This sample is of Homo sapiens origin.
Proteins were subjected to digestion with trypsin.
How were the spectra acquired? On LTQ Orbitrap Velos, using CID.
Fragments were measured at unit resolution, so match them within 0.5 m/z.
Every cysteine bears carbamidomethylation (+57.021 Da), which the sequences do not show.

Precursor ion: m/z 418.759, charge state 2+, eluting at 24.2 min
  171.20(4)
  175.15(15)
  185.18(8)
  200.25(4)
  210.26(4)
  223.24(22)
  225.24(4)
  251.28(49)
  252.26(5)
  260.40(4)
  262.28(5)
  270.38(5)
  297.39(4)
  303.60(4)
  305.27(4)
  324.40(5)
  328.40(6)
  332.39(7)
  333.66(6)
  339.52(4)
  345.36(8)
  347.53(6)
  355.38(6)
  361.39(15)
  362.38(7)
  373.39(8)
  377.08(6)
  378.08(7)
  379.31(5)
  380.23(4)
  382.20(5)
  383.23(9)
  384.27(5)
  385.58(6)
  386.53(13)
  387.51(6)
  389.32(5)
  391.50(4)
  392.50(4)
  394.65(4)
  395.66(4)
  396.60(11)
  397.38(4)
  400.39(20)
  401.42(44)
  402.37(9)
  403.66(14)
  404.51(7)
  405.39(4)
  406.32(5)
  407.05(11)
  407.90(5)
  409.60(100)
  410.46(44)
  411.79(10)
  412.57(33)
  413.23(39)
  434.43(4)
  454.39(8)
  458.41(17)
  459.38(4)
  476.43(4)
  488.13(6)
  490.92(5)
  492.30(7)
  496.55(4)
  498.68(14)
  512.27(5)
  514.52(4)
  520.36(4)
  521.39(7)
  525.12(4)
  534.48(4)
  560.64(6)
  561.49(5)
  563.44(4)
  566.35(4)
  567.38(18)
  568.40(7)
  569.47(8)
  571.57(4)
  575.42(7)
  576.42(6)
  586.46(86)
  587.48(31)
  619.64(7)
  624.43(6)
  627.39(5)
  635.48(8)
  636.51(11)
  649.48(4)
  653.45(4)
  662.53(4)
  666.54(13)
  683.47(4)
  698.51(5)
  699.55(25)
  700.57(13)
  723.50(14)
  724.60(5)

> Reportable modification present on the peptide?
No, none.

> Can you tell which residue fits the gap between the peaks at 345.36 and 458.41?
The observed gap, 113.05, agrees with the residue mass of leucine or isoleucine (L/I), 113.08.

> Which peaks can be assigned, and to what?
175.15 is y1 +R, 345.36 is y3 +AV, 458.41 is y4 +L, 586.46 is y5 +Q, 699.55 is y6 +L, 251.28 is b2 +HL, 492.30 is b4 +QL, 563.44 is b5 +A, 662.53 is b6 +V, 569.47 is y5-NH3, 361.39 is b3-H2O, 223.24 is a2, 409.60 is precursor-H2O++, 459.38 is y4 13C, 587.48 is y5 13C, 700.57 is y6 13C

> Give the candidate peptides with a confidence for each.
HLQLAVR
Assignment confidence: very likely

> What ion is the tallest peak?
m/z: 409.60 | Ion: precursor-H2O++ | Description: the whole peptide after loss of water

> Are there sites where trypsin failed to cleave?
It has none.

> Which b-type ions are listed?
b2, b4, b5 and b6.